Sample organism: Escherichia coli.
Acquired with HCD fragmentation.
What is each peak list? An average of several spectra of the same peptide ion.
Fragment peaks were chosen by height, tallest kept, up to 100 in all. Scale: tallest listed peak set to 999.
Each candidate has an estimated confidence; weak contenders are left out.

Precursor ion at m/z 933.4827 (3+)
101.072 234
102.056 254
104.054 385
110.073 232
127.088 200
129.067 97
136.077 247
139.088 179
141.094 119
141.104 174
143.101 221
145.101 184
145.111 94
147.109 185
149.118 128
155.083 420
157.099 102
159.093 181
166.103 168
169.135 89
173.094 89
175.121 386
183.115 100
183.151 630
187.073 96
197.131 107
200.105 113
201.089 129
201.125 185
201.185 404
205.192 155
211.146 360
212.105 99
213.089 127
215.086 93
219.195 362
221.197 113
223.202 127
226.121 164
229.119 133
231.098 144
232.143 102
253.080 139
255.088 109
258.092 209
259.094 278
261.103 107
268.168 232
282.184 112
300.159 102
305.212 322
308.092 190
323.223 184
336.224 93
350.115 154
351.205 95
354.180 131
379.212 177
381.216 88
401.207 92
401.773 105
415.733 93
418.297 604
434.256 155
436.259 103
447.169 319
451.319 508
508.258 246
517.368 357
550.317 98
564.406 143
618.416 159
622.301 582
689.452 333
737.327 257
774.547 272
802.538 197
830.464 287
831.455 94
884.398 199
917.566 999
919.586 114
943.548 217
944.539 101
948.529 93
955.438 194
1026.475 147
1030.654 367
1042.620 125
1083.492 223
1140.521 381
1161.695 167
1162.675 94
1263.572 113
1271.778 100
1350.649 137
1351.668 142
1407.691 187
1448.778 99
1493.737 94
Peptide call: [+304.2054]-IVTALDIMTEGPLGGAAFN[+0.9840]NEFGR
Match confidence: 0.95
Modified residues: an iTRAQ 8-plex tag on the N-terminus and deamidation on N19 | Theoretical neutral mass: 2797.4263 Da | Share of listed intensity explained: 41% | Cleavages seen: 21 of 23 | Order not fixed by the main ion series: T9-E10, P12-L13
Identified fragments:
102.056 → immonium E
104.054 → immonium M
175.121 → y(1)+
200.105 → internal GAA
232.143 → y(2)+
268.168 → internal GPL
300.159 → internal ALD
305.212 → cleaved tag
379.212 → y(3)+
401.207 → internal TALD
418.297 → b(1)+
508.258 → y(4)+
517.368 → b(2)+
618.416 → b(3)+
622.301 → y(5)+
689.452 → b(4)+
737.327 → y(6)+
774.547 → a(5)+
802.538 → b(5)+
884.398 → y(7)+
917.566 → b(6)+
955.438 → y(8)+
1026.475 → y(9)+
1030.654 → b(7)+
1083.492 → y(10)+
1140.521 → y(11)+
1161.695 → b(8)+
1350.649 → y(13)+
1351.668 → y(13)+ isotope
1407.691 → y(14)+